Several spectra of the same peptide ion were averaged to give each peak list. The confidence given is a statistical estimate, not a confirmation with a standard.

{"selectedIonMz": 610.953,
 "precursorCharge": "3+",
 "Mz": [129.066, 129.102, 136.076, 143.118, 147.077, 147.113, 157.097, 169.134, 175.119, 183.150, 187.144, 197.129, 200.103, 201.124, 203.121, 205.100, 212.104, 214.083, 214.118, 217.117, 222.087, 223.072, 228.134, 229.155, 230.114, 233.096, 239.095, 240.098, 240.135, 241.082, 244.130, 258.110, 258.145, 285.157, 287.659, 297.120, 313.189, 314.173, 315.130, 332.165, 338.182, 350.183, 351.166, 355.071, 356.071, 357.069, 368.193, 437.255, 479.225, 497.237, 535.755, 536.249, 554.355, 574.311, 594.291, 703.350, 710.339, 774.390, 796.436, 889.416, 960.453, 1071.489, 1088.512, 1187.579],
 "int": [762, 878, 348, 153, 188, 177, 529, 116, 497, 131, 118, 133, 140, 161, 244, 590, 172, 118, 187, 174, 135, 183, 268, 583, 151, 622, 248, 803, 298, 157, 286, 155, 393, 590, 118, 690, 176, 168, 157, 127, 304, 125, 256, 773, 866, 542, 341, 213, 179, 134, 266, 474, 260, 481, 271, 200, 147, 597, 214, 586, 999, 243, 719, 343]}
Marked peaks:
| m/z | ion |
|---|---|
| 175.119 | y1 +R |
| 338.182 | y2 +Y |
| 437.255 | y3 +V |
| 574.311 | y4 +H |
| 287.659 | y4++ |
| 703.350 | y5 +E |
| 774.390 | y6 +A |
| 889.416 | y7 +D |
| 960.453 | y8 +A |
| 1088.512 | y9 +Q |
| 1187.579 | y10 +V |
| 594.291 | y10++ |
| 240.098 | b2 +E[-18.0106]Q |
| 297.120 | b3 +G |
| 497.237 | b5 +VT |
| 1071.489 | y9-NH3 |
| 535.755 | y9-H2O++ |
| 536.249 | y9-NH3++ |
| 222.087 | b2-H2O |
| 223.072 | b2-NH3 |
| 479.225 | b5-H2O |
| 212.104 | a2 |
| 129.102 | int. GV-CO |
| 157.097 | int. GV |
| 200.103 | int. QA |
| 201.124 | int. VT |
| 228.134 | int. VQ |
| 240.135 | int. GVT-H2O |
| 258.110 | int. ADA |
| 258.145 | int. GVT |
| 285.157 | int. QGV |
| 315.130 | int. QAD |
| 136.076 | Y immonium |
Ranking:
* E[-18.0106]QGVTM[+15.9949]VQADAEHVYR 99%
Modified residues: cyclisation to pyroglutamate on E1 and oxidation on M6; Elemental formula: C77H119N23O27S; Intensity explained: 58%; Backbone bonds with an ion: 13 of 15; Order taken from the database: E1-Q2, V4-T5

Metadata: Taxonomy: Escherichia coli. The fragments were produced by HCD.